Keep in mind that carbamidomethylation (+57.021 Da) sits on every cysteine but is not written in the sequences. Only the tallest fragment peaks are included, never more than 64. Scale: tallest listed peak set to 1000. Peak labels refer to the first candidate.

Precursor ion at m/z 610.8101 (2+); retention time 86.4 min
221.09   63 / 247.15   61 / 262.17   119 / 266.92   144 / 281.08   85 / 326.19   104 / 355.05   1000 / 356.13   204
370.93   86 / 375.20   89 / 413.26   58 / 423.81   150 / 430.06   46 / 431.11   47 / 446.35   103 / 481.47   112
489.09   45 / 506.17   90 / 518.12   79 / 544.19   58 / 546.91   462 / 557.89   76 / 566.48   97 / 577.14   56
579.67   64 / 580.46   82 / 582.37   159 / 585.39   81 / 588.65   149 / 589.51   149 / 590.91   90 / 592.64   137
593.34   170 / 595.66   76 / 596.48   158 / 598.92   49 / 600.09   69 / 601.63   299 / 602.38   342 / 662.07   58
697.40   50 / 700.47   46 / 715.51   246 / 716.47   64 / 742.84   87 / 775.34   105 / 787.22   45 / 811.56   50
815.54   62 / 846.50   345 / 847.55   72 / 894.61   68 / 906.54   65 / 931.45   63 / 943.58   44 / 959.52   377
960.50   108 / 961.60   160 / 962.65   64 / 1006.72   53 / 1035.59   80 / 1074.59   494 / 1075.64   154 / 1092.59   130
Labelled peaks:
- 262.17: y2
- 446.35: y4
- 602.38: y5
- 715.51: y6
- 846.50: y7
- 961.60: y8
- 481.47: y8^2
- 1092.59: y9
- 546.91: y9^2
- 582.37: y10^2
- 506.17: b5
- 775.34: b7
- 959.52: b9
- 1074.59: b10
- 585.39: y5-NH3
- 697.40: y6-H2O
- 943.58: y8-H2O
- 375.20: b4 or y3
- 423.81: y7^2 or b8^2
- 716.47: y6 isotope
- 847.55: y7 isotope
- 960.50: b9 isotope
- 962.65: y8 isotope
- 1075.64: b10 isotope
Leading candidate: GAMDMIRALDK
Chance of being right: 99%
Modified residues: none
Formula: C50H89N15O16S2
Share of listed intensity explained: 48%
Cleavages seen: 9 of 10
Protein match: Protein IolH (iolH, P42418)
Residues: 157-167
Organism: Bacillus subtilis
Measured neutral mass: 1219.606 Da
Residues whose order the peaks leave open: A8-L9

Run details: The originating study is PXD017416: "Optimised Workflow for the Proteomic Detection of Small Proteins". Species of origin: Bacillus subtilis subsp. subtilis str. 168. Conditions of this sample: strain: 168 trp+; material: cells; extract: Lys-C digest; method: LTQ Orbitrap Elite, CID. For these spectra the fragmentation method was CID. Expect fragment mass errors of up to 0.5 m/z.